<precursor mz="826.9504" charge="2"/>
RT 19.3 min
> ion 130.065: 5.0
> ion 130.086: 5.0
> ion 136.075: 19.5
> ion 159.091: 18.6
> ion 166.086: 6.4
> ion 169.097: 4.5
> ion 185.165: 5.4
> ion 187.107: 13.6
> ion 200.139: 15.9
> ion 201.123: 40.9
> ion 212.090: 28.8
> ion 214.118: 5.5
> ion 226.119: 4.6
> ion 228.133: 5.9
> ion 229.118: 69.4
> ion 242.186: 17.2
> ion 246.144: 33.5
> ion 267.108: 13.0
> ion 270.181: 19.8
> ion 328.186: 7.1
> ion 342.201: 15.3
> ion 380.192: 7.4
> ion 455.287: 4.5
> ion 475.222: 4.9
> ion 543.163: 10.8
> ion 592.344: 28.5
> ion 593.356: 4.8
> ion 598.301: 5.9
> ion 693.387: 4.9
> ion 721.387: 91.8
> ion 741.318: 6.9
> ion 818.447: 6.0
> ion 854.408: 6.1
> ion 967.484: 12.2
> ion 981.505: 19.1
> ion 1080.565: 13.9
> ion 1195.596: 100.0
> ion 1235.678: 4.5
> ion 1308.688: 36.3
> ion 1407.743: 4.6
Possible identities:
- DLLLHEPYVDLVNL (confidence 0.99)
Modifications: none | Molecular formula: C77H121N17O23 | Monoisotopic mass: 1651.8821 Da | Error: +2.5 ppm | Matched intensity: 73% | Bonds covered: 11 of 13 | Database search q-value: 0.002 | Taxon: Homo sapiens | Measured neutral mass: 1651.886 Da | Termini: one end was not made by the enzyme | Order taken from the database: D1-L2, N13-L14
Explained peaks:
b10 1195.596
b6 721.387
b2 229.118
a2 201.123
b11 1308.688
y2 246.144
b5 592.344
immonium Y 136.075
b8 981.505
b3 342.201
b9 1080.565
int HE 267.108
int LHE 380.192
y3-NH3 328.186
b7 818.447
b10++ 598.301
y2-H2O 228.133
int VN 214.118
a6 693.387
b12 1407.743
b4 455.287

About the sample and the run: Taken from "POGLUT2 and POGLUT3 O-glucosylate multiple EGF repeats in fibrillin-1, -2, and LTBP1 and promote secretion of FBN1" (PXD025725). Species: Homo sapiens. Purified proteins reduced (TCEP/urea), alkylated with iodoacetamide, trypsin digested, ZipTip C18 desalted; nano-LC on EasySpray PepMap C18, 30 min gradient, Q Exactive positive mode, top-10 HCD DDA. Cleavage enzyme: trypsin. Instrument: Q Exactive (fragmentation by HCD).